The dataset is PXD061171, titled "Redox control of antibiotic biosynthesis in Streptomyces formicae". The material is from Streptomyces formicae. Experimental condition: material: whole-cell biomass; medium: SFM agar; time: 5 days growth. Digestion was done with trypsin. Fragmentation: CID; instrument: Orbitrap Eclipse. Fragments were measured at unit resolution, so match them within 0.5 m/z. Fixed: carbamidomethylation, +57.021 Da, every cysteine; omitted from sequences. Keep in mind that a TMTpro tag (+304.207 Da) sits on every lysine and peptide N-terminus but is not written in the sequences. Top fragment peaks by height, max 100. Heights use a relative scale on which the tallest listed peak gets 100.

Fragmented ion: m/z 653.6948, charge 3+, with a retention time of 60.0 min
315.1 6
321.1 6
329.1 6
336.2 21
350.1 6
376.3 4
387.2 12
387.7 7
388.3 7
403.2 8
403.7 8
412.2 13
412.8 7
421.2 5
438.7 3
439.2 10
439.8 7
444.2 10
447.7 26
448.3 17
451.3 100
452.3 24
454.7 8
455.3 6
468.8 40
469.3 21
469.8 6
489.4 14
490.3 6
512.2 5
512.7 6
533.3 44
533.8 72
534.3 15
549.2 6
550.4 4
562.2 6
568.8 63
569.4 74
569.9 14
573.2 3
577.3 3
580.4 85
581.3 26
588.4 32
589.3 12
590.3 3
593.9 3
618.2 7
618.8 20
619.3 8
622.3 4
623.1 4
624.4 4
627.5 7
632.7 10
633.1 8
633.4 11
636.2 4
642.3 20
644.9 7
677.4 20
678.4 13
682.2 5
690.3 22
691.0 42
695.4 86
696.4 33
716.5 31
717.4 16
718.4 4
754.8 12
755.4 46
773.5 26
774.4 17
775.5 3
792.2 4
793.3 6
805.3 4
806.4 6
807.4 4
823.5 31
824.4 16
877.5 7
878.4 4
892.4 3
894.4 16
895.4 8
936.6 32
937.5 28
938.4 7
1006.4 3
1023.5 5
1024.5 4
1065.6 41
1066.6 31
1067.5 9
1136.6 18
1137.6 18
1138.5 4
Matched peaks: 451.3 = y(1) +K, 580.4 = y(2) +E, 695.4 = y(3) +D, 823.5 = y(4) +Q, 412.2 = y(4)^2, 894.4 = y(5) +A, 447.7 = y(5)^2, 1023.5 = y(6) +E, 593.9 = y(7)^2 +Y, 622.3 = y(8)^2 +G, 376.3 = b(1) +A, 489.4 = b(2) +I, 588.4 = b(3) +V, 716.5 = b(4) +Q, 773.5 = b(5) +G, 936.6 = b(6) +Y, 468.8 = b(6)^2, 1065.6 = b(7) +E, 533.8 = b(7)^2, 1136.6 = b(8) +A, 568.8 = b(8)^2, 632.7 = b(9)^2 +Q, 690.3 = b(10)^2 +D, 754.8 = b(11)^2 +E, 806.4 = y(4)-NH3, 877.5 = y(5)-NH3, 677.4 = y(3)-H2O or y(9)-H2O^2, 452.3 = y(1) isotope, 490.3 = b(2) isotope, 581.3 = y(2) isotope, 589.3 = b(3) isotope, 696.4 = y(3) isotope, 717.4 = b(4) isotope, 774.4 = b(5) isotope, 807.4 = y(4)-NH3 isotope, 824.4 = y(4) isotope, 878.4 = y(5)-NH3 isotope, 895.4 = y(5) isotope, 1066.6 = b(7) isotope
ID: AIVQGYEAQDEK
Match confidence: near certain, 99%
Not ruled out: none
Modifications: only the fixed ones; Molecular formula: C74[13C]14H141N17[15N]4O28; Theoretical neutral mass: 1958.0606 Da; Precursor error: +1.0 ppm; Explained intensity: 60%; Bond coverage: 11 of 11; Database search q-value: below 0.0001; Source protein: DNA-directed RNA polymerase subunit beta' (rpoC, A0A291QEE4); Taxon: Streptomyces formicae; Measured neutral mass: 1958.063 Da; Residues the ladder does not order: none